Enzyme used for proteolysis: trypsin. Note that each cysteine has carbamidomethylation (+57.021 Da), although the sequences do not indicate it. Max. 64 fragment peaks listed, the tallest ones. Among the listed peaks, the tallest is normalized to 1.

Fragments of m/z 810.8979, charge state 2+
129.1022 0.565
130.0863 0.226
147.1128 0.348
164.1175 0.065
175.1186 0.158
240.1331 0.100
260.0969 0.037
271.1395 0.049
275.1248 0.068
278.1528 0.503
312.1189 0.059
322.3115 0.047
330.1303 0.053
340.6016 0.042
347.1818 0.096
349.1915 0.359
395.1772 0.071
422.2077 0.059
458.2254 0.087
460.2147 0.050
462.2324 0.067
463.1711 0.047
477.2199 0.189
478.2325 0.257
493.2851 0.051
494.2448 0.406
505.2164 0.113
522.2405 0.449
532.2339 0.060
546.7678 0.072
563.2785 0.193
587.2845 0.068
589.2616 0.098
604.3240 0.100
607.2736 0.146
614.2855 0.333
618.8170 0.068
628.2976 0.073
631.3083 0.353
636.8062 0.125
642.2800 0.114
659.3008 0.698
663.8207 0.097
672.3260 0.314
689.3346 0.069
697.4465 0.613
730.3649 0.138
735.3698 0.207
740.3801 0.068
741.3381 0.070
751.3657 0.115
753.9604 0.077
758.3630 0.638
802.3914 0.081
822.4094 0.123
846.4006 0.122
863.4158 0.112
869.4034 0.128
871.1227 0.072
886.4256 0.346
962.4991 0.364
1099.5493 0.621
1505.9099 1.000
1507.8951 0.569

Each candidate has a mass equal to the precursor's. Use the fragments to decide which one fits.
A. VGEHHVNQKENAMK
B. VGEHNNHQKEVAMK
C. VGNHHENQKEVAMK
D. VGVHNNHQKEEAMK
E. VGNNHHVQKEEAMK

E; VGNNHHVQKEEAMK.

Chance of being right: 0.99
Fragment annotation:
129.1022: a2
130.0863: y1-17
147.1128: y1
271.1395: b3
275.1248: internal HH
278.1528: y2
312.1189: internal EEA-18
330.1303: internal EEA
349.1915: y3
458.2254: internal KEEA
478.2325: y4
493.2851: internal HVQK
494.2448: a5
505.2164: b5-17
522.2405: b5
563.2785: b10-18^2
589.2616: y5-18
607.2736: y5
618.8170: y10^2
628.2976: b11-17^2
631.3083: a6
636.8062: b11^2
642.2800: b6-17
659.3008: b6
672.3260: b12^2
735.3698: y6
741.3381: b7-17
758.3630: b7
802.3914: precursor-17^2
846.4006: y7-17
869.4034: b8-17
886.4256: b8
962.4991: y8
1099.5493: y9